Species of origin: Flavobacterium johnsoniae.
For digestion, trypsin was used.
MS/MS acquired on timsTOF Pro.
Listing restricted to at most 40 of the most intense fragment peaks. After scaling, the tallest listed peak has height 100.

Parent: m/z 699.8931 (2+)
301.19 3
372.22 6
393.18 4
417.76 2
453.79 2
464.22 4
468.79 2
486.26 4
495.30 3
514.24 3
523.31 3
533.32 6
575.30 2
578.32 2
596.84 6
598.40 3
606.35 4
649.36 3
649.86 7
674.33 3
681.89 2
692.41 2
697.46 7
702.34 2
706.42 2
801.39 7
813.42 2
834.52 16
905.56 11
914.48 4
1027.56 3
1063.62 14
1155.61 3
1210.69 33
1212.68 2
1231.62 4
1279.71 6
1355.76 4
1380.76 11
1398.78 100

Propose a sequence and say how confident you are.
TSFGTAHVIIAGPK (very strong, 99%)

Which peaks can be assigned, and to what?
precursor: 1398.78
y12: 1210.69
y8: 834.52
y11: 1063.62
y9: 905.56
y7: 697.46
b8: 801.39
y13-H2O: 1279.71
y12-H2O++: 596.84
y4: 372.22
b4: 393.18
b9: 914.48
y13++: 649.36
b12: 1155.61
y10-NH3++: 495.30
b10: 1027.56
y3: 301.19
y6: 598.40
y11-H2O++: 523.31
y8++: 417.76
b12++: 578.32

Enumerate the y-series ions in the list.
y3, y4, y6, y7, y8, y9, y11, y12 and y13.

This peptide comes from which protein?
Peptidase family S33 (Fjoh_2171, A5FHX2), residues 61 to 74.